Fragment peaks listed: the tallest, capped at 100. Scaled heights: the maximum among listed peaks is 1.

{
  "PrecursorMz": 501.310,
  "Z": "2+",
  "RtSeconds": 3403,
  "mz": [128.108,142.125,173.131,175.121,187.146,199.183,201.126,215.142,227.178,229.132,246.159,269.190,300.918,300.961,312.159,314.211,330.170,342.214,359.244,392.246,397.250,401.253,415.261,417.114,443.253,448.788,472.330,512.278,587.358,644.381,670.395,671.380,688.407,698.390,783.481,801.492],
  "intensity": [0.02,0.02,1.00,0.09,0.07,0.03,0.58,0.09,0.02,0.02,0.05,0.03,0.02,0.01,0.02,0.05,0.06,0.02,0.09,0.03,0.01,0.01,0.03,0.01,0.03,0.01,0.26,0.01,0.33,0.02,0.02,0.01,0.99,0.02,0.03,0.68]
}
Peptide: SLITDIIAR
Assignment confidence: 0.99
PTMs: none
Molecular formula: C44H80N12O14
Calculated monoisotopic mass: 1000.5917 Da
Bond coverage: 7 of 8
Neutral mass: 1000.605 Da
Ions assigned:
a2: 173.131
y1: 175.121
int IT-CO: 187.146
int LI-CO: 199.183
b2: 201.126
int IT: 215.142
int LI: 227.178
y2-NH3: 229.132
y2: 246.159
int ITD-H2O: 312.159
b3: 314.211
int ITD: 330.170
y3-NH3: 342.214
y3: 359.244
y7-H2O^2: 392.246
b4-H2O: 397.250
y7^2: 401.253
b4: 415.261
int LITD: 443.253
y8-H2O^2: 448.788
y4: 472.330
b5-H2O: 512.278
y5: 587.358
y6-H2O: 670.395
y6-NH3: 671.380
y6: 688.407
y7-H2O: 783.481
y7: 801.492

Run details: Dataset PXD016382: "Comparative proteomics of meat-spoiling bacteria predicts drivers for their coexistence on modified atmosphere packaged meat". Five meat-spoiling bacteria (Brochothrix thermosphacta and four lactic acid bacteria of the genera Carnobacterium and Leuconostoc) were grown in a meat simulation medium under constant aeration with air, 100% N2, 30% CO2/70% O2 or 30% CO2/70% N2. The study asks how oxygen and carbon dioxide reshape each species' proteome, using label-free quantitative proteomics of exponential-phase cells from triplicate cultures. Recorded for this sample: material: bacterial cells; medium: meat simulation medium; time: exponential growth phase. Protease for the digest: trypsin. Note that the data were acquired on Q Exactive HF-X with HCD fragmentation.